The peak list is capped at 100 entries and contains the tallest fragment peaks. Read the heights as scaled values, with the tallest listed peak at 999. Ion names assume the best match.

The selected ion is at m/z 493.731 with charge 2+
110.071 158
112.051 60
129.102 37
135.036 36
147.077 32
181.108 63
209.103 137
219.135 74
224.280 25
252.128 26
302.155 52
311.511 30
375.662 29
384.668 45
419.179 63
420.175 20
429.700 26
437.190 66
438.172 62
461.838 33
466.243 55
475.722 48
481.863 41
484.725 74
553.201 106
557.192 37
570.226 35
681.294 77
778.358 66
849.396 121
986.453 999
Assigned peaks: {"immonium H": 110.071, "a2": 181.108, "b2": 209.103, "y2": 219.135, "b7-H2O++": 375.662, "b7++": 384.668, "b8-H2O++": 419.179, "b4": 438.172, "p-H2O++": 484.725, "b5": 553.201, "b6": 681.294, "y7": 778.358, "y8": 849.396, "p": 986.453}
Best hit: HANDDKSSL - 99%
PTMs: none
Monoisotopic mass: 985.4465 Da
Bonds covered: 6 of 8
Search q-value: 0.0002
Measured neutral mass: 985.447 Da
Residues the ladder does not order: N3-D4, S8-L9

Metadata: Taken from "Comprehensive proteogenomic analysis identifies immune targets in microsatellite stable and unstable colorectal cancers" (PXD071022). Sample species: Homo sapiens. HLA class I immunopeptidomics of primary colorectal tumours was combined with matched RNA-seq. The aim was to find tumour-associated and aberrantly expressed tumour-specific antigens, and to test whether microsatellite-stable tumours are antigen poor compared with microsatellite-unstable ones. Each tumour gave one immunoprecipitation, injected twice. Sample conditions: material: primary tumor tissue (rectum); clinical group: rectum adenocarcinoma; extract: HLA class I peptides (W6/32 immunoprecipitation). The workflow contained no protease digestion step. Note that the instrument was Orbitrap Ascend.